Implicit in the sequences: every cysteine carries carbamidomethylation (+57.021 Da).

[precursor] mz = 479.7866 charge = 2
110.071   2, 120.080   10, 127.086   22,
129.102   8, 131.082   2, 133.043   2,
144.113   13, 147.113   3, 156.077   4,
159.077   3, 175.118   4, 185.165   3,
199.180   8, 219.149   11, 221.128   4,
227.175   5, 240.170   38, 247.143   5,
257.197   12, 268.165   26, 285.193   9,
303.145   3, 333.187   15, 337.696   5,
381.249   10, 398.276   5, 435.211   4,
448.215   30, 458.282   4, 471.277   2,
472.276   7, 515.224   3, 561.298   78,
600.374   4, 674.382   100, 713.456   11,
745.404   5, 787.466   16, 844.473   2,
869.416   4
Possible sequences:
#1 KGVLLWDK: 0.80
Fragment matches:
110.071   2 <n/a>, 120.080   10 <n/a>, 127.086   22 <n/a>,
129.102   8 <y1-H2O+>, 131.082   2 <n/a>, 133.043   2 <n/a>,
144.113   13 <n/a>, 147.113   3 <y1+>, 156.077   4 <n/a>,
159.077   3 <n/a>, 175.118   4 <n/a>, 185.165   3 <n/a>,
199.180   8 <LL-CO internal>, 219.149   11 <n/a>, 221.128   4 <n/a>,
227.175   5 <LL internal>, 240.170   38 <n/a>, 247.143   5 <n/a>,
257.197   12 <a3+>, 268.165   26 <b3-NH3+>, 285.193   9 <b3+>,
303.145   3 <n/a>, 333.187   15 <n/a>, 337.696   5 <y5++>,
381.249   10 <b4-NH3+>, 398.276   5 <b4+>, 435.211   4 <n/a>,
448.215   30 <y3+>, 458.282   4 <n/a>, 471.277   2 <prec-NH3++>,
472.276   7 <n/a>, 515.224   3 <n/a>, 561.298   78 <y4+>,
600.374   4 <n/a>, 674.382   100 <y5+>, 713.456   11 <n/a>,
745.404   5 <n/a>, 787.466   16 <n/a>, 844.473   2 <n/a>,
869.416   4 <n/a>

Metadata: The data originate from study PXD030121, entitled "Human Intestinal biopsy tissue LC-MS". The sample was prepared from Homo sapiens. The sample: material: colon biopsy tissue; clinical group: severe ulcerative colitis; treatment: none (no infliximab history). The digestion used trypsin. Recorded with HCD fragmentation (instrument: Orbitrap Exploris 480).